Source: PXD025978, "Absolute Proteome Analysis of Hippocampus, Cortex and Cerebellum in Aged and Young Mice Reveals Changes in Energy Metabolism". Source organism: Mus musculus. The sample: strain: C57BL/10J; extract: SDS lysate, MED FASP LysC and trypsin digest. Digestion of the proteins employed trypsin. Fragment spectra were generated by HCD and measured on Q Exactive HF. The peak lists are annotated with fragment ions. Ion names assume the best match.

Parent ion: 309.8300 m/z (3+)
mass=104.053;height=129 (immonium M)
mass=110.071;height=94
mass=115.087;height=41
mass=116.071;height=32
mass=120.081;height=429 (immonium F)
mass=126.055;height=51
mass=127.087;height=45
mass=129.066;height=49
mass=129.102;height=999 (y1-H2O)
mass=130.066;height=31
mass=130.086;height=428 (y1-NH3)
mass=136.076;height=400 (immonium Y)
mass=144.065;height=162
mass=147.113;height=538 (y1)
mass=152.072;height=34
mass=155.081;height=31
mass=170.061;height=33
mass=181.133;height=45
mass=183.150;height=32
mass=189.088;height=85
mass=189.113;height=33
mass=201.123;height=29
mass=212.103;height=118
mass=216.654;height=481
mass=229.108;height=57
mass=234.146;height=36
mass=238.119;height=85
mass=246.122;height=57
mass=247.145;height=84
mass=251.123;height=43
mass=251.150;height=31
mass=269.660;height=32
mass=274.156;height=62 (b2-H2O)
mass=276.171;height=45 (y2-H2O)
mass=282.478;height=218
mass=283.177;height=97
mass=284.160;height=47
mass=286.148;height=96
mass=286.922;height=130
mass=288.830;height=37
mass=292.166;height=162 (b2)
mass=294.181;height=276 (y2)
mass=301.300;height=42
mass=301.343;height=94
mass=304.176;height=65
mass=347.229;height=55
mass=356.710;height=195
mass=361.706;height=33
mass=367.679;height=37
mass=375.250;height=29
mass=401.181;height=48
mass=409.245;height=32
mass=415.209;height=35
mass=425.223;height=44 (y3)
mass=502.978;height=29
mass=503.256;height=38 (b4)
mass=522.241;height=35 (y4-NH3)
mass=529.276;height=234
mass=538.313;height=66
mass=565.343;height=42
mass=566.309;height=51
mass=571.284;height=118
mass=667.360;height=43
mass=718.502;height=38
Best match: KYPNMFK (90%)
PTMs: none; Chemical formula: C44H66N10O10S; Monoisotopic mass: 926.4684 Da; Precursor error: -0.3 ppm; Explained intensity: 49%; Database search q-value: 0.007; Protein: Putative adenosylhomocysteinase 3 (Ahcyl2, Q68FL4); Position in protein: 323-329; Taxon: Mus musculus; Order not shown by the fragments: K1-Y2, P3-N4